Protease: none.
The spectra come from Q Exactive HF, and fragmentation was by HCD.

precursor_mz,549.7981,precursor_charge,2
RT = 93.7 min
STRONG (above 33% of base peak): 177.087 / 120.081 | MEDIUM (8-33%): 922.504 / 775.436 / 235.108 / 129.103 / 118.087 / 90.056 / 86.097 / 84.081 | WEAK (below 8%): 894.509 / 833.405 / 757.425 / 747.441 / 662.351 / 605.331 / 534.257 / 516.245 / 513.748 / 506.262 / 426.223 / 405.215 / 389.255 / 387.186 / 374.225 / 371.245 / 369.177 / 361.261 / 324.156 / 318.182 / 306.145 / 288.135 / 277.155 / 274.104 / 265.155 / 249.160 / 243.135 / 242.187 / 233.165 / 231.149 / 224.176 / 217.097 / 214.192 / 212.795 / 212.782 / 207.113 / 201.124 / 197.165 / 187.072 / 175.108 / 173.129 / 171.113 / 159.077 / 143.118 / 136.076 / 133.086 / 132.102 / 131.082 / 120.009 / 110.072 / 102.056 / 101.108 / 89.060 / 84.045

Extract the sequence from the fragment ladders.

Since the precursor at m/z 549.7981 has charge 2+, its neutral mass is 1097.582 Da.

Starting from water plus a proton (19.018), the y series reads from the C-terminus:
y1 90.056: +71.038 = A
y2 177.087: +87.031 = S
y3 324.156: +147.069 = F
From the end of the y ladder to the whole peptide (MH+): 774.43 = a gap, left open

Take a proton (1.007) as the start and read the b series from the N-terminus:
b2 242.187: +241.180 = possibly K + L/I (order not shown)
b3 389.255: +147.068 = F
b5 605.331: +216.076 = possibly C + L/I, or D + T, or E + S (order not shown)
b6 662.351: +57.020 = G
b7 775.436: +113.085 = L/I
b8 922.504: +147.068 = F
Delta mass, final b ion to full peptide (MH+ minus water): 158.07 = possibly A + S, or G + T (order not shown)

What the steps support is [241.180 Da]F[216.076 Da]GLFSA; they leave the rest open. L is written for L/I.

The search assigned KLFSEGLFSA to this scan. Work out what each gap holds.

241.180 Da is KL, whose residues add up to 241.179.
216.076 Da is SE, whose residues add up to 216.075.
Its calculated mass is 1097.576 Da, and the precursor gives 1097.582.

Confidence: high, 99%
Ion assignments:
90.056  y1
177.087  y2
324.156  y3
242.187  b2
389.255  b3
605.331  b5
662.351  b6
775.436  b7
922.504  b8
159.077  y2-H2O
306.145  y3-H2O
224.176  b2-H2O
371.245  b3-H2O
757.425  b7-H2O
101.108  a1
214.192  a2
361.261  a3
747.441  a7
894.509  a8
143.118  int GL-CO
171.113  int GL
187.072  int EG
207.113  int FS-CO
217.097  int FS-H2O
235.108  int FS
274.104  int SEG
318.182  int GLF
387.186  int SEGL
405.215  int GLFS
84.045  E-H2O immonium
84.081  K-NH3 immonium
86.097  L/I immonium
102.056  E immonium
120.081  F immonium